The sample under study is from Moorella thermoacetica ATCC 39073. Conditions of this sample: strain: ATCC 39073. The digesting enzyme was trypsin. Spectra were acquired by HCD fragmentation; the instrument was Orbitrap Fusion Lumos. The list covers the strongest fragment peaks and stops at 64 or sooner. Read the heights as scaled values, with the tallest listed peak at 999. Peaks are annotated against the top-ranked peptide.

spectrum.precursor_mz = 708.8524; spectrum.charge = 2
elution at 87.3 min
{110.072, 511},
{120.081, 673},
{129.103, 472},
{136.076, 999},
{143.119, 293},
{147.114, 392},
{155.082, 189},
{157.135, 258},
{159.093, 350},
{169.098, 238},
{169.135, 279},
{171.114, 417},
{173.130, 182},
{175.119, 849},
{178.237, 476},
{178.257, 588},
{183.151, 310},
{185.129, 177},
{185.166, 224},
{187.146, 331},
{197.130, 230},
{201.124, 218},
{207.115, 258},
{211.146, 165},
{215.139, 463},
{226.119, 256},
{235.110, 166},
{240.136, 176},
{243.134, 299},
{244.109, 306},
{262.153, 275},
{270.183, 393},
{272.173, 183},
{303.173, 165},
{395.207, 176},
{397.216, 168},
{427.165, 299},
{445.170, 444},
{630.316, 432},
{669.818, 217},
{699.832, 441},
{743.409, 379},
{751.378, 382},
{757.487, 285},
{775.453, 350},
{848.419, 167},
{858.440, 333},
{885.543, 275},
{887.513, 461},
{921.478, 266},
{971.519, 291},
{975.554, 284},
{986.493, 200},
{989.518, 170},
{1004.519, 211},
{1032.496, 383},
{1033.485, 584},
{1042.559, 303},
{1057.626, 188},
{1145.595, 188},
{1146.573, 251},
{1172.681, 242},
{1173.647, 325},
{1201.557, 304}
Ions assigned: imm W 159.093, y1 175.119, b2 244.109, y7 743.409, y8 858.440, y9 971.519, y10 1042.559
Assignment: GWMALDIGPETAR (confidence 95%)
Calculated monoisotopic mass: 1415.6867 Da
Precursor mass error: +2.5 ppm
Intensity explained: 14%
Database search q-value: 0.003